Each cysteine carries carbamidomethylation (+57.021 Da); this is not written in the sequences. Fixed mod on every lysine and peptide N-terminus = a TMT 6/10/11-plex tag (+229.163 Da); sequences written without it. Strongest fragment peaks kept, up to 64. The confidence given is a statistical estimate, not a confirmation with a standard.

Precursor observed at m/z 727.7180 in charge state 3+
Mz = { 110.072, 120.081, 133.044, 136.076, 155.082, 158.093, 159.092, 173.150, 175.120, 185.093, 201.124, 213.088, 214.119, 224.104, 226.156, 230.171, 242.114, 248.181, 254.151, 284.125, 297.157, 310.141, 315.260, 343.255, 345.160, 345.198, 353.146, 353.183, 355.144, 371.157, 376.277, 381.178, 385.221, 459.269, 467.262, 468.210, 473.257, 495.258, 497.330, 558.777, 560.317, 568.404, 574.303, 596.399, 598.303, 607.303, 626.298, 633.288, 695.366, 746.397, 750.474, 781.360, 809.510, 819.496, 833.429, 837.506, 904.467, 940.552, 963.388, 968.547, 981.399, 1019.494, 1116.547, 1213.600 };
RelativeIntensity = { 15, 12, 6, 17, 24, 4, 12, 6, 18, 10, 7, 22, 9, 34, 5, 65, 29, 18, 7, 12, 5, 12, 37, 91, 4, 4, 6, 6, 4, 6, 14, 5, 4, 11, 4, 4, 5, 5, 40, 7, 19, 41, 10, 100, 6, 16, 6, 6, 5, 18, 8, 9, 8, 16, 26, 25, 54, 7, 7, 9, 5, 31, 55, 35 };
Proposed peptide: IPGVPGSMPPN(+0.98)ASWTGNLR (0.99)
Mods: deamidation on N11 | Precursor error: +3.2 ppm | Cleavages seen: 14 of 18 | Protein's organism: Mus musculus | Measured neutral mass: 2180.132 Da | Order not fixed by the main ion series: P2-G3, P5-G6, G16-L18
Explained peaks: 175.120 (y1 +R) | 459.269 (y4 +GNL) | 560.317 (y5 +T) | 746.397 (y6 +W) | 833.429 (y7 +S) | 904.467 (y8 +A) | 1019.494 (y9 +N(+0.98)) | 1116.547 (y10 +P) | 558.777 (y10++) | 1213.600 (y11 +P) | 607.303 (y11++) | 343.255 (b1 +I) | 497.330 (b3 +PG) | 596.399 (b4 +V) | 750.474 (b6 +PG) | 837.506 (b7 +S) | 968.547 (b8 +M) | 158.093 (y1-NH3) | 385.221 (y3-NH3) | 598.303 (y11-H2O++) | 819.496 (b7-H2O) | 315.260 (a1) | 568.404 (a4) | 809.510 (a7) | 940.552 (a8) | 155.082 (int. PG) | 185.093 (int. PN(+0.98)-CO) | 213.088 (int. PN(+0.98)) | 224.104 (int. PGS-H2O) | 242.114 (int. PGS) | 254.151 (int. PGV) | 284.125 (int. PN(+0.98)A) | 310.141 (int. PPN(+0.98)) | 345.160 (int. ASW) | 371.157 (int. PN(+0.98)AS) | 381.178 (int. PPN(+0.98)A) | 468.210 (int. PPN(+0.98)AS) | 495.258 (int. PGVPGS) | 159.092 (immonium W) | 230.171 (tag ion)

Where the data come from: organism=Mus musculus. Conditions of this sample: strain: C57BL/6J; material: pancreatic islets.